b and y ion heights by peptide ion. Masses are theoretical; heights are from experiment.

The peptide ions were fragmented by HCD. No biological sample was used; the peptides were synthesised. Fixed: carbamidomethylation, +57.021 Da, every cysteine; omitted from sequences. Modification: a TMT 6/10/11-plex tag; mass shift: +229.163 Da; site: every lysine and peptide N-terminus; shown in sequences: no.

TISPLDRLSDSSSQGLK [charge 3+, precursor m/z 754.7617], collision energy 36
331.2179 / 0.300 (b1)
376.2757 / 0.570 (y1)
444.3019 / 0.240 (b2)
489.3598 / 0.110 (y2)
506.8031 / 0.110 (b7++)
531.3340 / 0.320 (b3)
546.3813 / 0.320 (y3)
563.3451 / 0.020 (b8++)
606.8611 / 0.040 (b9++)
628.3867 / 0.080 (b4)
664.3746 / 1.000 (b10++)
674.4398 / 0.110 (y4)
703.8937 / 0.520 (y11++)
707.8906 / 0.050 (b11++)
741.4708 / 0.130 (b5)
751.4066 / 0.030 (b12++)
761.4719 / 0.130 (y5)
794.9226 / 0.020 (b13++)
848.5039 / 0.120 (y6)
856.4977 / 0.330 (b6)
858.9519 / 0.070 (b14++)
866.4756 / 0.160 (y14++)
887.4626 / 0.120 (b15++)
909.9916 / 0.190 (y15++)
935.5359 / 0.740 (y7)
944.0047 / 0.130 (b16++)
966.5336 / 0.190 (y16++)
1050.5629 / 0.080 (y8)
1137.5948 / 0.110 (y9)
1250.6790 / 0.120 (y10)
1327.7419 / 0.070 (b10)

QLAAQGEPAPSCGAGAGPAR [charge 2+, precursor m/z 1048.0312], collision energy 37
175.1190 / 0.140 (y1)
343.2088 / 0.060 (y3)
358.2288 / 1.000 (b1)
400.2303 / 0.110 (y4)
471.3128 / 0.670 (b2)
528.2889 / 0.100 (y6)
542.3500 / 0.590 (b3)
613.3871 / 0.470 (b4)
656.3475 / 0.110 (y8)
741.4457 / 0.360 (b5)
798.4671 / 0.200 (b6)
816.3781 / 0.050 (y9)
927.5097 / 0.510 (b7)
1000.4629 / 0.310 (y11)
1024.5625 / 0.040 (b8)
1071.5000 / 0.070 (y12)
1095.5996 / 0.120 (b9)
1168.5527 / 0.730 (y13)
1297.5953 / 0.060 (y14)
1354.6168 / 0.200 (y15)
1482.6754 / 0.060 (y16)
1553.7125 / 0.070 (y17)
1624.7496 / 0.110 (y18)

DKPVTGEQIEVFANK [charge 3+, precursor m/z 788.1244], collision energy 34
345.1971 / 0.150 (b1)
351.7312 / 0.060 (b2++)
354.7157 / 0.020 (y4++)
376.2757 / 0.140 (y1)
400.2575 / 0.010 (b3++)
404.2499 / 0.010 (y5++)
449.7917 / 0.080 (b4++)
490.3187 / 0.280 (y2)
500.3156 / 0.090 (b5++)
528.8263 / 0.060 (b6++)
561.3558 / 0.420 (y3)
593.3476 / 0.300 (b7++)
657.3769 / 1.000 (b8++)
702.4550 / 0.060 (b2)
708.4242 / 0.550 (y4)
713.9189 / 0.420 (b9++)
778.4402 / 0.940 (b10++)
807.4926 / 0.240 (y5)
827.9744 / 0.300 (b11++)
898.5762 / 0.030 (b4)
901.5087 / 0.080 (b12++)
936.5352 / 0.230 (y6)
937.0272 / 0.030 (b13++)
999.6239 / 0.010 (b5)
1009.5880 / 0.040 (y14++)
1049.6193 / 0.070 (y7)
1177.6779 / 0.020 (y8)
1185.6880 / 0.050 (b7)
1313.7466 / 0.040 (b8)
1363.7419 / 0.010 (y10)
1426.8306 / 0.010 (b9)
1555.8732 / 0.010 (b10)

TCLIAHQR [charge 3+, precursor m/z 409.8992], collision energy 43
175.1190 / 0.380 (y1)
220.6219 / 0.140 (y3++)
256.1404 / 0.020 (y4++)
303.1775 / 0.240 (y2)
331.2179 / 0.510 (b1)
440.2365 / 0.210 (y3)
463.2600 / 0.470 (b6++)
491.2485 / 1.000 (b2)
511.2736 / 0.370 (y4)
604.3326 / 0.150 (b3)
624.3576 / 0.070 (y5)
717.4167 / 0.020 (b4)

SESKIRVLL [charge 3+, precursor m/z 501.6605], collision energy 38
132.1019 / 0.123 (y1)
245.1860 / 0.148 (y2)
317.2022 / 0.062 (b1)
445.7710 / 1.000 (b4++)
485.8524 / 0.037 (y6++)
500.3555 / 0.049 (y4)
529.3684 / 0.222 (y7++)
533.2769 / 0.025 (b3)
580.3636 / 0.025 (b6++)
593.8896 / 0.123 (y8++)
613.4396 / 0.037 (y5)
629.8978 / 0.025 (b7++)
686.4398 / 0.025 (b8++)

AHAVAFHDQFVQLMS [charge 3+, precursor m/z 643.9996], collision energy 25
106.0499 / 0.010 (y1)
237.0903 / 0.140 (y2)
304.6895 / 0.010 (b4++)
350.1744 / 0.020 (y3)
478.2330 / 0.010 (y4)
539.7852 / 0.020 (b8++)
603.8145 / 0.070 (b9++)
608.3718 / 0.020 (b4)
677.3487 / 0.260 (b10++)
679.4089 / 0.010 (b5)
726.8829 / 0.410 (b11++)
790.9122 / 1.000 (b12++)
847.4542 / 0.440 (b13++)

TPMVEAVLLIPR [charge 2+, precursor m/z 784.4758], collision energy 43
175.1190 / 0.490 (y1)
272.1717 / 0.920 (y2)
331.2179 / 0.910 (b1)
385.2558 / 0.170 (y3)
428.2707 / 0.020 (b2)
498.3398 / 0.210 (y4)
559.3112 / 0.420 (b3)
611.4239 / 0.160 (y5)
658.3796 / 0.370 (b4)
710.4923 / 0.110 (y6)
781.5294 / 0.450 (y7)
787.4221 / 0.650 (b5)
858.4592 / 1.000 (b6)
910.5720 / 0.240 (y8)
957.5276 / 0.620 (b7)
1009.6404 / 0.230 (y9)
1070.6117 / 0.240 (b8)
1140.6809 / 0.150 (y10)
1183.6958 / 0.030 (b9)
1237.7336 / 0.900 (y11)